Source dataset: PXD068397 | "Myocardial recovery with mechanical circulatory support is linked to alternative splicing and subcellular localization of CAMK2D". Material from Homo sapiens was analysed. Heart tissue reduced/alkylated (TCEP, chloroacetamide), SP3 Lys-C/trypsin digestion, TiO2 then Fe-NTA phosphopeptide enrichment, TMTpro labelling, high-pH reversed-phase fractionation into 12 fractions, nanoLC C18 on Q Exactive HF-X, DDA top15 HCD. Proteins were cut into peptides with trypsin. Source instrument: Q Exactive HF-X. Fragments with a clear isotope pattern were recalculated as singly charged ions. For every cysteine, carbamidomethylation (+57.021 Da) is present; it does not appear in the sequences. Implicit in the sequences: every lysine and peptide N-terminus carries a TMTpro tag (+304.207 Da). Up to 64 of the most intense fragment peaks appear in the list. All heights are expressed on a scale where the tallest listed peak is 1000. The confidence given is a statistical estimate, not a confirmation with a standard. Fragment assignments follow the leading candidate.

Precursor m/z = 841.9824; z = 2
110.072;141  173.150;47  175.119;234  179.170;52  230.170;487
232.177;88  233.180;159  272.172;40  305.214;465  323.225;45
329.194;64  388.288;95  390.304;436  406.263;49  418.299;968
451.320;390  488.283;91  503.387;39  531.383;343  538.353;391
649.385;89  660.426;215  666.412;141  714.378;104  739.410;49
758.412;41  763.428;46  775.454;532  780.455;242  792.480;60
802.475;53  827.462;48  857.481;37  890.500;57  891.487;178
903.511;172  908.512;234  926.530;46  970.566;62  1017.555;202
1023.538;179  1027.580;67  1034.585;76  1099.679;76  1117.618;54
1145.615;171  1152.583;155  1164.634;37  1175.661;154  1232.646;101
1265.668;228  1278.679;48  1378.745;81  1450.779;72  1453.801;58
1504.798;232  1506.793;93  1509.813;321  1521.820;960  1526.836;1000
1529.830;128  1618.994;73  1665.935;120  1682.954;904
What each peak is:
451.320  y1
538.353  y2
666.412  y3
780.455  y4
908.512  y5
1023.538  y6
1152.583  y7
1265.668  y8
418.299  b1
531.383  b2
660.426  b3
775.454  b4
903.511  b5
1017.555  b6
1145.615  b7
1232.646  b8
649.385  y3-NH3
763.428  y4-NH3
890.500  y5-H2O
891.487  y5-NH3
390.304  a1
503.387  a2
1117.618  a7
1682.954  precursor
305.214  intact tag
Candidates, best first:
1) IIEDQNQSK | 99%
PTMs: only the fixed ones
Calculated mass: 1681.9496 Da
Precursor error: +0.4 ppm
Backbone bonds with an ion: 8 of 8
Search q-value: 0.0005
Protein match: Thyroid receptor-interacting protein 11 (TRIP11, Q15643)
Location: 918-926
Taxon: Homo sapiens
Precursor neutral mass: 1681.950 Da
Residues whose order the peaks leave open: none